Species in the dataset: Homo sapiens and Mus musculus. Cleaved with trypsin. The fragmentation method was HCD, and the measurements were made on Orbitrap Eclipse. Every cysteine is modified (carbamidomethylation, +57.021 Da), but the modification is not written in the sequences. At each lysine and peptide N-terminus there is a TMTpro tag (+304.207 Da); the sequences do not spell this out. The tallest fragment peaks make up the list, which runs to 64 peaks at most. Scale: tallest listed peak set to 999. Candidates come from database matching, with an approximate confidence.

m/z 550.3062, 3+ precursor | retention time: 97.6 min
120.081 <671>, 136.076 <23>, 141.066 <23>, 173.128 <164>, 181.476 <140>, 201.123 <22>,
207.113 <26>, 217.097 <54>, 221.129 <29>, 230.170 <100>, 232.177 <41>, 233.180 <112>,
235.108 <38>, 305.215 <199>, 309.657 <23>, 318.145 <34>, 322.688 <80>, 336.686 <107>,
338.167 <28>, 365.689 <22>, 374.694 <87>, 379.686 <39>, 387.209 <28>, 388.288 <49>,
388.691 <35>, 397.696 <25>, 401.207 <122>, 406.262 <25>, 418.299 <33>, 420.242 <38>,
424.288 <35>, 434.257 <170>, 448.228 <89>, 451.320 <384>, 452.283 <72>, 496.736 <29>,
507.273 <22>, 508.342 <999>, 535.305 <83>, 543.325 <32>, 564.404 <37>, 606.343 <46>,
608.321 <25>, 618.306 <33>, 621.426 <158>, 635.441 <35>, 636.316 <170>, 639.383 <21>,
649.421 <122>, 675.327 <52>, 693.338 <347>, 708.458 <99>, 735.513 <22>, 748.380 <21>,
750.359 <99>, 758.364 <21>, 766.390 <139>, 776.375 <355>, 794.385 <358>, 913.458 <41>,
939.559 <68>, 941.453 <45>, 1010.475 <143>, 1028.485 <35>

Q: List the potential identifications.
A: {"EDSGTFSLGK": "99%"}

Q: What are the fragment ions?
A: y1 +K at 451.32 | y2 +G at 508.34 | y3 +L at 621.43 | y4 +S at 708.46 | b1 +E at 434.26 | b3 +DS at 636.32 | b4 +G at 693.34 | b5 +T at 794.39 | b6 +F at 941.45 | b7 +S at 1028.49 | b3-H2O at 618.31 | b4-H2O at 675.33 | b5-H2O at 776.38 | b7-H2O at 1010.48 | a1 at 406.26 | a5 at 766.39 | a6 at 913.46 | internal SL-CO at 173.13 | internal SL at 201.12 | internal FS-CO at 207.11 | internal FS-H2O at 217.10 | internal FS at 235.11 | immonium F at 120.08 | cleaved tag at 305.22